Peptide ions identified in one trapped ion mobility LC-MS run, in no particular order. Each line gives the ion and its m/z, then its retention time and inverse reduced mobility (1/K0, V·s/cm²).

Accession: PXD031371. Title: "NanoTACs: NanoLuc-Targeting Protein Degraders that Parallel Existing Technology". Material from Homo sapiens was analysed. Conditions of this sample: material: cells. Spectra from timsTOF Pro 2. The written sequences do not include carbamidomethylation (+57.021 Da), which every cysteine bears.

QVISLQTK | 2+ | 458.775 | 44.7 min | 0.788
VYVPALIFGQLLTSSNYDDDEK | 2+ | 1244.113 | 113.8 min | 1.331
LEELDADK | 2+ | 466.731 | 39.6 min | 0.783
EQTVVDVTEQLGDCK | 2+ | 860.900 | 73.9 min | 1.044
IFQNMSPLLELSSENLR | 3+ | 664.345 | 103.2 min | 0.925
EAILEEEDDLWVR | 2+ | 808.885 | 94.5 min | 1.030
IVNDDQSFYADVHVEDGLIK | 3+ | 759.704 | 89.5 min | 0.968
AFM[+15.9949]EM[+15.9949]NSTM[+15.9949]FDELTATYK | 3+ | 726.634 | 113.4 min | 0.830
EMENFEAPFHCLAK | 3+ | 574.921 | 79.0 min | 0.847
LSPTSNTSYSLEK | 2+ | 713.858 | 51.3 min | 0.948
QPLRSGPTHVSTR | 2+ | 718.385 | 54.8 min | 1.000
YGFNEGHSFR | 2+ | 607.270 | 46.5 min | 0.897
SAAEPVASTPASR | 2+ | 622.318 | 36.3 min | 0.894
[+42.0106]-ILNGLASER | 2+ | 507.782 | 44.3 min | 0.801
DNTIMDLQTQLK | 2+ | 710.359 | 84.1 min | 0.975
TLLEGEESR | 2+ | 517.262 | 41.5 min | 0.844
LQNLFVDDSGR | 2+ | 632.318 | 66.7 min | 0.904
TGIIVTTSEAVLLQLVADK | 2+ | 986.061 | 112.9 min | 1.186
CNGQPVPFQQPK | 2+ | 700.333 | 49.0 min | 0.936
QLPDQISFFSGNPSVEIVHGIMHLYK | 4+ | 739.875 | 109.5 min | 0.952
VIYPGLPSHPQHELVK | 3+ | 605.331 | 61.3 min | 0.847
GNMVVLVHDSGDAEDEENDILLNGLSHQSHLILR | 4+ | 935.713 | 98.4 min | 1.098
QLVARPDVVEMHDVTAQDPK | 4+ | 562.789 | 64.4 min | 0.874
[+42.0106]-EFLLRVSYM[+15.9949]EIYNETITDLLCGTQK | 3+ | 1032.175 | 117.0 min | 1.150
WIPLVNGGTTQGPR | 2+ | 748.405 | 75.4 min | 0.972
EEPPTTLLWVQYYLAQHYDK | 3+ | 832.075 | 107.0 min | 1.005
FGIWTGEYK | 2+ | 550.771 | 77.0 min | 0.855
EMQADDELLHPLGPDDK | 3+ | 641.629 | 75.1 min | 0.903
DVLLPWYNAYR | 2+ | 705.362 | 99.8 min | 0.981
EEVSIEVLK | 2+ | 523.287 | 67.3 min | 0.845
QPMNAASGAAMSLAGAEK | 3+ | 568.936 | 68.4 min | 0.853
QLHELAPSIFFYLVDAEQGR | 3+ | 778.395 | 110.0 min | 0.919
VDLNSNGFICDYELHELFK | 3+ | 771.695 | 101.8 min | 0.921
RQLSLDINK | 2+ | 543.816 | 44.9 min | 0.858
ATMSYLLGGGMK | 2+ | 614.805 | 76.3 min | 0.909
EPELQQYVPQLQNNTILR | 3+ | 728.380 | 96.5 min | 0.932
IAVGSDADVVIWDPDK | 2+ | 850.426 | 91.4 min | 1.083
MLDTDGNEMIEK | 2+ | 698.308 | 57.7 min | 0.944
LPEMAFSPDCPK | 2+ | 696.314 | 72.5 min | 0.934
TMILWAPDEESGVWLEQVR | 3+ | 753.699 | 108.0 min | 0.989
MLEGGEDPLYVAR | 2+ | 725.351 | 74.6 min | 0.975
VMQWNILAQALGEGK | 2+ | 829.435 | 105.7 min | 1.048
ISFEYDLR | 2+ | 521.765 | 75.5 min | 0.830
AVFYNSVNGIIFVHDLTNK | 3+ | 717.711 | 98.8 min | 0.935
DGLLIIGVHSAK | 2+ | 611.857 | 70.7 min | 0.961
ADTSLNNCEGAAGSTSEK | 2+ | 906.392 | 38.3 min | 1.055
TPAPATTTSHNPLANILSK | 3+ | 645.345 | 75.2 min | 0.821
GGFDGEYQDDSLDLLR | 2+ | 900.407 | 92.7 min | 1.076
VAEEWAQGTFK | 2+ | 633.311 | 62.1 min | 0.898
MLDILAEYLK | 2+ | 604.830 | 104.8 min | 0.925
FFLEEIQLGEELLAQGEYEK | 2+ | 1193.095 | 115.5 min | 1.252
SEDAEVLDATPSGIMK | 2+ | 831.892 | 77.3 min | 1.022
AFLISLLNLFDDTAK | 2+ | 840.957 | 118.5 min | 1.137
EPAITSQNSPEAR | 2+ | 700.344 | 39.5 min | 0.921
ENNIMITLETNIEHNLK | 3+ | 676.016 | 102.4 min | 0.953
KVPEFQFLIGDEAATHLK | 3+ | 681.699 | 90.0 min | 0.934
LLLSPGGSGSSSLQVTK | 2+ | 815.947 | 72.2 min | 1.033
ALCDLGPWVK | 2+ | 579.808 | 81.3 min | 0.883
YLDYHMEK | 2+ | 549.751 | 44.4 min | 0.854
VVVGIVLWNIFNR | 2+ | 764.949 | 113.3 min | 1.062
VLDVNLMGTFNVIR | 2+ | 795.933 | 104.1 min | 1.024
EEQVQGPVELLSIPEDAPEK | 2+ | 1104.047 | 96.2 min | 1.199
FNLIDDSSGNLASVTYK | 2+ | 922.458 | 90.8 min | 1.118
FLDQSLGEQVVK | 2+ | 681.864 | 73.6 min | 0.950
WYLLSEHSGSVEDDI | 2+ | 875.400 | 94.5 min | 1.073
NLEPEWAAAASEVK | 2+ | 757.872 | 80.9 min | 0.975
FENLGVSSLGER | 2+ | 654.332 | 68.8 min | 0.924
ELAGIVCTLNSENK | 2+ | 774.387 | 73.9 min | 1.000